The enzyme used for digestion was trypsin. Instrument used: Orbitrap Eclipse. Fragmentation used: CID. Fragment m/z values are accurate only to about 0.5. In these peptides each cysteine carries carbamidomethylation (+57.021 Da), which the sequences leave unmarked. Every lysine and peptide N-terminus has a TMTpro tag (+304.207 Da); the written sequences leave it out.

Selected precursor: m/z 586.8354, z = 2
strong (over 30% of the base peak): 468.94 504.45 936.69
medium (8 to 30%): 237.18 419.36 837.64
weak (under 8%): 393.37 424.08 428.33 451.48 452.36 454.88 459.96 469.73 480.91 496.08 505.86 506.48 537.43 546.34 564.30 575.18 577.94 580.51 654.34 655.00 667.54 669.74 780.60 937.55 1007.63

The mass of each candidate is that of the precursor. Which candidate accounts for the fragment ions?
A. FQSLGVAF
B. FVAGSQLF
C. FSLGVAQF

Candidate A, FQSLGVAF.

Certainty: 99%
Fragment ions: 237.18 (y2), 506.48 (y5), 580.51 (b2), 667.54 (b3), 780.60 (b4), 837.64 (b5), 936.69 (b6), 577.94 (precursor-H2O(2+)), 937.55 (b6 iso1)